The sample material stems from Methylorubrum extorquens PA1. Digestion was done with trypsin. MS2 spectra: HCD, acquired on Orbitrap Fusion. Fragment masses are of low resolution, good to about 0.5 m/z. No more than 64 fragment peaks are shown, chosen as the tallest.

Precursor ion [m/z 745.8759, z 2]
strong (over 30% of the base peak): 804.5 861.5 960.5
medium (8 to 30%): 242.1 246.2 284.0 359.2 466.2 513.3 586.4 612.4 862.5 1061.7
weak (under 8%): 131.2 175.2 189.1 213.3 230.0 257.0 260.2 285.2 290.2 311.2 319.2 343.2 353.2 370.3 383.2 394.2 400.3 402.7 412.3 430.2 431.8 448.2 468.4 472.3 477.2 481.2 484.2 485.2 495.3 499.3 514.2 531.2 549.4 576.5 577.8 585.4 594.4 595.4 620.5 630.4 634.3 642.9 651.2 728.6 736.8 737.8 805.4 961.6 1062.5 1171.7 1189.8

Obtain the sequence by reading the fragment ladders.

For the precursor at m/z 745.8759 in charge state 2+, the neutral mass is 1489.737 Da.

y series, read from the C-terminus, beginning at water plus a proton (19.018):
y1 175.2: +156.2 = R
y2 246.2: +71.0 = A
y4 448.2: +202.0 = tentatively A + M, or D + S, or T + T, order unknown
y5 549.4: +101.2 = T
y6 620.5: +71.1 = A
y8 804.5: +184.0 = tentatively A + L/I, or P + S, order unknown
y9 861.5: +57.0 = G
y10 960.5: +99.0 = V
y11 1061.7: +101.2 = T
y12 1189.8: +128.1 = K/Q
From the final y ion to the whole peptide (MH+): 300.9 = tentatively D + W, order unknown

b fragments, read from the N-terminus, starting with one proton (1.007):
b2 189.1: +188.1 = tentatively G + M, or S + T, order unknown
b? 630.4: +441.3 = a stretch of undetermined residues

The complement of y 1189.8 lies 112.9 from b 189.1: L/I

Reading, N- to C-terminus: <gap 188.1>L(K/Q)TVG<gap 184.0>AT<gap 202.0>AR (unresolved stretches are given as masses). Leu and Ile weigh the same, so both are written L.

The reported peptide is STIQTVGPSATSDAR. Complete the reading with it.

188.1 Da is ST, whose residues add up to 188.080.
184.0 Da is PS, whose residues add up to 184.085.
202.0 Da is SD, whose residues add up to 202.059.
The whole peptide comes to 1489.737 Da, against 1489.737 measured.

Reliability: secure, 99%
Peak annotations: 175.2 = y1, 189.1 = b2, 246.2 = y2, 284.0 = b3-H2O, 343.2 = y3-H2O, 412.3 = b4-H2O, 448.2 = y4, 513.3 = b5-H2O, 549.4 = y5, 586.4 = y12-H2O^2, 595.4 = y12^2, 612.4 = b6-H2O, 620.5 = y6, 630.4 = b6, 804.5 = y8, 805.4 = y8 iso1, 861.5 = y9, 862.5 = y9 iso1, 960.5 = y10, 961.6 = y10 iso1, 1061.7 = y11, 1062.5 = y11 iso1, 1171.7 = y12-H2O, 1189.8 = y12